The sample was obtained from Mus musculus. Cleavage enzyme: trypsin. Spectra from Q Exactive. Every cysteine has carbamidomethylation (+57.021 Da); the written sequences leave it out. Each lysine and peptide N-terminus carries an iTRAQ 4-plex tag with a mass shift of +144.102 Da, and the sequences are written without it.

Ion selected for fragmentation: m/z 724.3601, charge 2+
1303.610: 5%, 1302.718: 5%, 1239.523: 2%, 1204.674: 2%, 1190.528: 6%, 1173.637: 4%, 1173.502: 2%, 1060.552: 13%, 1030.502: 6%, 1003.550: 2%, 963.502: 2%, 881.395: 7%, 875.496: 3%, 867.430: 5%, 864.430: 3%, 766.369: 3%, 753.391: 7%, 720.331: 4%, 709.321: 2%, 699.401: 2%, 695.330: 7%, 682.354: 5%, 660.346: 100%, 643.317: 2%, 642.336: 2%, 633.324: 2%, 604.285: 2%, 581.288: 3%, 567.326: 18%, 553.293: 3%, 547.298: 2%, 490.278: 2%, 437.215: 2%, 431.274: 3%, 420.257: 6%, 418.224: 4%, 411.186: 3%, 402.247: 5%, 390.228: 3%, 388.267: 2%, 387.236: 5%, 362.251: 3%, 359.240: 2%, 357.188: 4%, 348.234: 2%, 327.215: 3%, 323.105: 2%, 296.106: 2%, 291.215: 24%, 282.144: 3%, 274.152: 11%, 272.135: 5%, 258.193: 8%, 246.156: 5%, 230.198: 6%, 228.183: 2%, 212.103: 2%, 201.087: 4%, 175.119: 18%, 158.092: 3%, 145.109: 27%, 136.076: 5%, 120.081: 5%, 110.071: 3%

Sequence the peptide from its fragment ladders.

Precursor: m/z 724.3601; charge: 2+; neutral mass: 1446.706 Da.

Reading from the C-terminal end, the y series starts at water plus a proton (19.018):
y1 291.215: +272.197 = K(+144.10)
y2 420.257: +129.042 = E
y3 567.326: +147.069 = F
y4 682.354: +115.028 = D
y5 753.391: +71.037 = A
y6 867.430: +114.039 = N
y7 1030.502: +163.072 = Y
y8 1190.528: +160.026 = C(+57.02)
Last y ion to MH+: 257.18 = L/I with the terminal +144.10

Starting from a proton (1.007), the b series reads from the N-terminus:
b1 258.193: +257.186 = L/I with the terminal +144.10
b2 418.224: +160.031 = C(+57.02)
b3 581.288: +163.064 = Y
b4 695.330: +114.042 = N
b5 766.369: +71.039 = A
b6 881.395: +115.026 = D
Final b -> MH+ less water: 548.31 = a gap, not read here

The matching peptide is LCYNADFEK; 1446.706 Da is its calculated mass. Telling L from I takes more than these masses.

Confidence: 0.99
Ion assignments:
| m/z | ion |
|---|---|
| 120.08 | imm(F) |
| 136.08 | imm(Y) |
| 145.11 | whole tag |
| 230.20 | a(1) |
| 258.19 | b(1) |
| 291.22 | y(1) |
| 390.23 | a(2) |
| 402.25 | y(2)-H2O |
| 418.22 | b(2) |
| 420.26 | y(2) |
| 553.29 | a(3) |
| 567.33 | y(3) |
| 581.29 | b(3) |
| 682.35 | y(4) |
| 695.33 | b(4) |
| 753.39 | y(5) |
| 766.37 | b(5) |
| 867.43 | y(6) |
| 881.40 | b(6) |
| 1030.50 | y(7) |
| 1173.50 | y(8)-NH3 |
| 1190.53 | y(8) |